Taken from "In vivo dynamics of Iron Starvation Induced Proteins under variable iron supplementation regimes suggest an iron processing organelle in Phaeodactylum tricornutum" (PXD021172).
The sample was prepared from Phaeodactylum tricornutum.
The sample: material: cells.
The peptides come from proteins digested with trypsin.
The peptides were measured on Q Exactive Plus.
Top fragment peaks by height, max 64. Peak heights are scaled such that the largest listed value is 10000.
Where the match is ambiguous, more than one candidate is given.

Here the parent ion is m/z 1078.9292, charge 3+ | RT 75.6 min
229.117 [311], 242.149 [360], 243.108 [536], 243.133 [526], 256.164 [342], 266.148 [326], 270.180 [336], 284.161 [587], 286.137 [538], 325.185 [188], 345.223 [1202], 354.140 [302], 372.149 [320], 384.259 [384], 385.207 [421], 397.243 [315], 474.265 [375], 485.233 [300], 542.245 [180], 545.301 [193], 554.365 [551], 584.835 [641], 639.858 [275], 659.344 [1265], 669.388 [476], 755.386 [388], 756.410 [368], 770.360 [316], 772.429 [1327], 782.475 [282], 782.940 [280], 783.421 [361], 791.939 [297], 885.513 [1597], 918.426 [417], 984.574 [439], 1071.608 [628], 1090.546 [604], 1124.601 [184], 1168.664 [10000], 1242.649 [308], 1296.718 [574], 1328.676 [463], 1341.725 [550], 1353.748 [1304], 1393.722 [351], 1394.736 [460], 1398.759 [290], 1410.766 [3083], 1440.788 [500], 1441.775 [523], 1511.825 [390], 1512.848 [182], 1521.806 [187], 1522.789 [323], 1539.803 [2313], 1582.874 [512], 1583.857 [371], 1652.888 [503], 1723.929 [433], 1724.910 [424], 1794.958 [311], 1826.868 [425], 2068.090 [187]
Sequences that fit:
1. GKVVGIDLGTTNSVVAAIEGGQPSVIINAEGLR	99%
Chemical formula: C140H240N40O47
Monoisotopic mass: 3233.7620 Da
Share of listed intensity explained: 87%
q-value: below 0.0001
Peak labels: 229.117 (internal ID); 242.149 (internal VAA); 243.108 (internal GGQ); 243.133 (internal IE); 256.164 (internal VVG); 266.148 (internal PSV-H2O); 270.180 (internal VGI); 284.161 (internal PSV); 286.137 (internal GID); 345.223 (y3); 372.149 (internal EGGQ); 384.259 (b4); 385.207 (internal VGID); 397.243 (internal PSVI); 474.265 (y4); 545.301 (y5); 554.365 (b6); 584.835 (y11²⁺); 639.858 (y12-H2O²⁺); 659.344 (y6); 669.388 (b7); 756.410 (b16²⁺); 772.429 (y7); 782.475 (b8); 782.940 (b17-H2O²⁺); 783.421 (b17-NH3²⁺); 791.939 (b17²⁺); 885.513 (y8); 984.574 (y9); 1071.608 (y10); 1168.664 (y11); 1242.649 (b13); 1296.718 (y12); 1341.725 (b14); 1353.748 (y13); 1393.722 (y14-NH3); 1394.736 (y14-NH3+i); 1410.766 (y14); 1440.788 (b15); 1511.825 (b16); 1521.806 (y15-H2O); 1522.789 (y15-NH3); 1539.803 (y15); 1582.874 (b17); 1652.888 (y16); 1723.929 (y17); 1794.958 (y18)